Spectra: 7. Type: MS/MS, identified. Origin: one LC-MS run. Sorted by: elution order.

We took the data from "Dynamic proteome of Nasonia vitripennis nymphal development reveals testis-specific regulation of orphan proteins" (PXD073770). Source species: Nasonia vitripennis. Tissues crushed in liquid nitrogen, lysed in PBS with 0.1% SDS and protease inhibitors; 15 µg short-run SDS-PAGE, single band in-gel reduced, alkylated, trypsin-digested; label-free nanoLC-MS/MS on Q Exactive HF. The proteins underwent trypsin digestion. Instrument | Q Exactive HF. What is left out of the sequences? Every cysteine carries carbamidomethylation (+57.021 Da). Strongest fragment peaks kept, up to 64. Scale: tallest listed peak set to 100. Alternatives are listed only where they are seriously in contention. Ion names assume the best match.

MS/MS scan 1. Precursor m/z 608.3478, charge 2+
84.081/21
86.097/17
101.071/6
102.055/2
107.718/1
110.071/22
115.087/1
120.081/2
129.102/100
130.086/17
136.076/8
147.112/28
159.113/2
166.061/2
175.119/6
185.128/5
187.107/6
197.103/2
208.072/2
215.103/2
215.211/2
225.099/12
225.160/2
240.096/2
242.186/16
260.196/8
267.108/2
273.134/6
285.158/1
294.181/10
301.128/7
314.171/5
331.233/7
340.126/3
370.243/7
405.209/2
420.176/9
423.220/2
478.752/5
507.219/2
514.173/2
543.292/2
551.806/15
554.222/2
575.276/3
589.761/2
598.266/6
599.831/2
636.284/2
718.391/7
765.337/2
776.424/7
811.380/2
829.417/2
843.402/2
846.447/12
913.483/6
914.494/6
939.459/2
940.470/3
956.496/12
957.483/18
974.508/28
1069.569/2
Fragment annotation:
m/z 147.11: y1 +K
m/z 260.20: y2 +I
m/z 331.23: y3 +A
m/z 718.39: y6 +NCL
m/z 846.45: y7 +Q
m/z 974.51: y8 +Q
m/z 551.81: y9++ +K
m/z 242.19: b2 +LK
m/z 370.24: b3 +Q
m/z 956.50: b8
m/z 478.75: b8++
m/z 1069.57: b9 +I
m/z 129.10: y1-H2O
m/z 130.09: y1-NH3
m/z 829.42: y7-NH3
m/z 957.48: y8-NH3
m/z 543.29: y9-NH3++
m/z 225.16: b2-NH3
m/z 599.83: precursor-NH3++
m/z 185.13: LA internal
m/z 84.08: imm(K-NH3)
m/z 86.10: imm(L/I)
m/z 101.07: imm(Q)
Possible identities: {"LKQQNCLAIK": "99%"}
Monoisotopic mass: 1214.6805 Da
Mass error: +0.4 ppm
Share of listed intensity explained: 67%
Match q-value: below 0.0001

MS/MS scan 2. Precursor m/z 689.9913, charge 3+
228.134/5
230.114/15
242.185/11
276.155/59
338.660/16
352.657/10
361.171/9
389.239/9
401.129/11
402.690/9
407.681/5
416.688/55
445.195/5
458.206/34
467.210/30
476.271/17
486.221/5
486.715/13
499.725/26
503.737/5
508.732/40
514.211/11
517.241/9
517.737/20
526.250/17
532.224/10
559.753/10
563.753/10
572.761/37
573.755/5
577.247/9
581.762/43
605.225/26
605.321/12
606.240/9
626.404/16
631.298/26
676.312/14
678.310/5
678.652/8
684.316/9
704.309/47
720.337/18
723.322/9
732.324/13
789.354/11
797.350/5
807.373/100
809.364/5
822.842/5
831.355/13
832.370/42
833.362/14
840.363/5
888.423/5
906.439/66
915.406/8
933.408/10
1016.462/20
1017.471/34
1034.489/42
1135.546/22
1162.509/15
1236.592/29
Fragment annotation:
m/z 276.16: y2 +KE
m/z 389.24: y3 +L
m/z 476.27: y4 +S
m/z 605.32: y5 +E
m/z 720.34: y6 +D
m/z 807.37: y7 +S
m/z 906.44: y8 +V
m/z 1034.49: y9 +Q
m/z 1135.55: y10 +T
m/z 1236.59: y11 +T
m/z 704.31: b7
m/z 352.66: b7++
m/z 832.37: b8 +Q
m/z 416.69: b8++
m/z 933.41: b9 +T
m/z 467.21: b9++
m/z 517.74: b10++ +T
m/z 1162.51: b11 +Q
m/z 581.76: b11++
m/z 631.30: b12++ +V
m/z 732.32: b14++ +SD
m/z 840.36: b16++ +ES
m/z 789.35: y7-H2O
m/z 888.42: y8-H2O
m/z 1017.47: y9-NH3
m/z 407.68: b8-H2O++
m/z 915.41: b9-H2O
m/z 458.21: b9-H2O++
m/z 1016.46: b10-H2O
m/z 508.73: b10-H2O++
m/z 572.76: b11-H2O++
m/z 723.32: b14-H2O++
m/z 831.36: b16-H2O++
m/z 676.31: a7
m/z 684.32: precursor-NH3+++
m/z 228.13: VQ internal
m/z 230.11: QT internal
m/z 242.19: LK internal
m/z 445.20: DESL internal
Possible identities: {"GSAHDHVQTTQVSDESLKE": "99%"}
Monoisotopic mass: 2066.9505 Da
Mass error: +0.8 ppm
Share of listed intensity explained: 78%
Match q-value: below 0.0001

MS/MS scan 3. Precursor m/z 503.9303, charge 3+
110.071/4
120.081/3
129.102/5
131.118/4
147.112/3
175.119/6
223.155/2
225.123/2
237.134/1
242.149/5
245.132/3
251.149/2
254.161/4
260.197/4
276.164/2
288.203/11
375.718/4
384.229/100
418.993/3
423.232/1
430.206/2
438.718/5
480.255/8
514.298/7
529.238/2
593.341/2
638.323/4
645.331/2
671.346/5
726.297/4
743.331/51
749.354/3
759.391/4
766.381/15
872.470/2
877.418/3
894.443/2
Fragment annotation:
m/z 175.12: y1 +R
m/z 288.20: y2 +L
m/z 514.30: y4 +PE
m/z 384.23: y6++ +PR
m/z 529.24: b4
m/z 743.33: b6 +VD
m/z 375.72: y6-NH3++
m/z 254.16: PR internal
m/z 480.26: PRPE internal
m/z 593.34: PRPEL internal
Possible identities: {"NREEVDPRPELR": "90%"}
Monoisotopic mass: 1508.7696 Da
Mass error: -0.3 ppm
Share of listed intensity explained: 68%
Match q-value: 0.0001

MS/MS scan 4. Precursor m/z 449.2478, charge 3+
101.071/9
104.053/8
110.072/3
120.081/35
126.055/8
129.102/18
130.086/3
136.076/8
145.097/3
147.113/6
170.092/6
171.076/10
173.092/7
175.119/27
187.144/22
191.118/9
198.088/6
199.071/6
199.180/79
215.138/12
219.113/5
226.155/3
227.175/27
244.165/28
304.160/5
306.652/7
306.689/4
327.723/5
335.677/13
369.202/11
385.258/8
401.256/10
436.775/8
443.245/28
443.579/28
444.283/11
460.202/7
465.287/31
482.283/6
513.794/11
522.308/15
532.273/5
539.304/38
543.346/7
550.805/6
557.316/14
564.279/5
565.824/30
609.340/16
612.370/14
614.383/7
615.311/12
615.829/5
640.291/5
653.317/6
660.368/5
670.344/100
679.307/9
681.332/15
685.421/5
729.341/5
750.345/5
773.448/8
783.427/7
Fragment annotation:
m/z 175.12: y1 +R
m/z 385.26: y3 +PI
m/z 327.72: y5++ +IR
m/z 401.26: y6++ +F
m/z 436.78: y7++ +A
m/z 465.29: y8++ +G
m/z 522.31: y9++ +N
m/z 565.82: y10++ +S
m/z 609.34: y11++ +S
m/z 513.79: y9-NH3++
m/z 557.32: y10-NH3++
m/z 198.09: b2-H2O
m/z 199.07: b2-NH3
m/z 101.07: a1
m/z 443.25: precursor-H2O+++
m/z 120.08: imm(F)
m/z 443.58: precursor-H2O+++ M+1
Possible identities: {"QSSNGAFIRPIR": "99%"}
Monoisotopic mass: 1344.7262 Da
Mass error: -3.5 ppm
Share of listed intensity explained: 33%
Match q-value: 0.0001
Further peaks fit a co-eluting peptide: KEDSPTAAVSLPK (3+), giving y1 147.11, y2 244.17, y4 444.28, b4 460.20, y5 543.35, y6 614.38, y7 685.42, b7 729.34

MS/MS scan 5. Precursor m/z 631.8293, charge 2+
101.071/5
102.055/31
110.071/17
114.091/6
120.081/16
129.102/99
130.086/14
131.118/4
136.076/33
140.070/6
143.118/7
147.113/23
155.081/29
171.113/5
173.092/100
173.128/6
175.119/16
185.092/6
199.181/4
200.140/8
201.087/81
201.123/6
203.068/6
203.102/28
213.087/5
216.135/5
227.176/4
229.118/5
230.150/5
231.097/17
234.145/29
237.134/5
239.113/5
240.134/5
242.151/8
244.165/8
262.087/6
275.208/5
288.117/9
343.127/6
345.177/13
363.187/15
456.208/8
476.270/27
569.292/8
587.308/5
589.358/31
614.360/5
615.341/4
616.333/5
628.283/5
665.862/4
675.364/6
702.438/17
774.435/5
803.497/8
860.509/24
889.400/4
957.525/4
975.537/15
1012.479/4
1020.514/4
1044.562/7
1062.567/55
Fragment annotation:
m/z 147.11: y1 +K
m/z 234.15: y2 +S
m/z 363.19: y3 +E
m/z 476.27: y4 +L
m/z 589.36: y5 +L
m/z 702.44: y6 +I
m/z 860.51: y8 +GT
m/z 975.54: y9 +D
m/z 1062.57: y10 +S
m/z 201.09: b2 +AE
m/z 288.12: b3 +S
m/z 129.10: y1-H2O
m/z 130.09: y1-NH3
m/z 216.14: y2-H2O
m/z 345.18: y3-H2O
m/z 957.53: y9-H2O
m/z 1044.56: y10-H2O
m/z 587.31: y11-H2O++
m/z 173.09: a2
m/z 199.18: IL-CO internal
m/z 227.18: IL internal
m/z 102.06: imm(E)
Possible identities: {"AESDGTILLESK": "99%"}
Monoisotopic mass: 1261.6402 Da
Mass error: +3.1 ppm
Share of listed intensity explained: 63%
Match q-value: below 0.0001

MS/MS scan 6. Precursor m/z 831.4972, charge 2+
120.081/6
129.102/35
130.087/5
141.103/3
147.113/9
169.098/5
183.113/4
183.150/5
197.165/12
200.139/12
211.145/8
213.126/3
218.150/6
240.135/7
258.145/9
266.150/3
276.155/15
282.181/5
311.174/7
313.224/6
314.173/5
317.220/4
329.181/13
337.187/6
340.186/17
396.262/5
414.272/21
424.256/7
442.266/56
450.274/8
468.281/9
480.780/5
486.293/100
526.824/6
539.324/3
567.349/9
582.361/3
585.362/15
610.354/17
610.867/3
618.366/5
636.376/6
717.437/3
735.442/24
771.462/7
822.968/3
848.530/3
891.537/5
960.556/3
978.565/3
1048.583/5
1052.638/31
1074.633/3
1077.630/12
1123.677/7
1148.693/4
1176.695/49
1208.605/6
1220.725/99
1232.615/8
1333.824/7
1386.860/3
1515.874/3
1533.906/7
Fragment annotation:
m/z 147.11: y1 +K
m/z 276.16: y2 +E
m/z 486.29: y4 +PL
m/z 585.36: y5 +V
m/z 771.46: y7 +SV
m/z 1052.64: y10 +PAL
m/z 526.82: y10++
m/z 1123.68: y11 +A
m/z 1220.73: y12 +P
m/z 610.87: y12++
m/z 1333.82: y13 +L
m/z 1533.91: y15 +AE
m/z 200.14: b2 +KA
m/z 329.18: b3 +E
m/z 442.27: b4 +L
m/z 539.32: b5 +P
m/z 610.35: b6 +A
m/z 891.54: b9 +PAL
m/z 978.57: b10 +S
m/z 1077.63: b11 +V
m/z 1176.70: b12 +V
m/z 1515.87: b15 +PLE
m/z 129.10: y1-H2O
m/z 130.09: y1-NH3
m/z 258.15: y2-H2O
m/z 468.28: y4-H2O
m/z 567.35: y5-H2O
m/z 183.11: b2-NH3
m/z 311.17: b3-H2O
m/z 424.26: b4-H2O
m/z 960.56: b10-H2O
m/z 480.78: b10-H2O++
m/z 414.27: a4
m/z 582.36: a6
m/z 141.10: PA-CO internal
m/z 169.10: PA internal
m/z 183.15: LP-CO internal
m/z 211.15: LP internal
m/z 240.14: APA internal
m/z 266.15: PAP internal
m/z 282.18: LPA internal
m/z 314.17: AEL internal
m/z 337.19: PAPA internal
m/z 340.19: ELP internal
m/z 450.27: PAPAL internal
Possible identities: {"KAELPAPALSVVPLEK": "99%"}
Monoisotopic mass: 1660.9764 Da
Mass error: +2.1 ppm
Share of listed intensity explained: 85%
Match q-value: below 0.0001

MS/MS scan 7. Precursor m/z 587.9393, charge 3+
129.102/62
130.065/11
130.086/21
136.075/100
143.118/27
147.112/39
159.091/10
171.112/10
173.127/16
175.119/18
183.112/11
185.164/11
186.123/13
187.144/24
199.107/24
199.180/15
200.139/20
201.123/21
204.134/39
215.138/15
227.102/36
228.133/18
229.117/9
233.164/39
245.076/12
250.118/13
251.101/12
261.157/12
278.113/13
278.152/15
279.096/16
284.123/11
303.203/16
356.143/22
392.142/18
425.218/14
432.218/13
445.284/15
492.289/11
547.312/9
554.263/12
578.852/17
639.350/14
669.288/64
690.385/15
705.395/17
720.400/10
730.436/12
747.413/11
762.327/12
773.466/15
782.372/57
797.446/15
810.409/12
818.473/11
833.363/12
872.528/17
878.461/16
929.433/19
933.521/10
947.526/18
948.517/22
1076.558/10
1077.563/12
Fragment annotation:
m/z 147.11: y1 +K
m/z 278.15: y2 +M
m/z 425.22: y3 +F
m/z 554.26: y4 +E
m/z 669.29: y5 +D
m/z 782.37: y6 +I
m/z 929.43: y7 +F
m/z 201.12: b2 +VT
m/z 762.33: b7
m/z 833.36: b8 +A
m/z 129.10: y1-H2O
m/z 130.09: y1-NH3
m/z 183.11: b2-H2O
m/z 173.13: a2
m/z 284.12: GPE internal
m/z 392.14: DEF internal
m/z 136.08: imm(Y)
Possible identities: {"VTGPEYDAFIDEFMK": "99%"}
Monoisotopic mass: 1760.7967 Da
Mass error: -0.4 ppm
Share of listed intensity explained: 40%
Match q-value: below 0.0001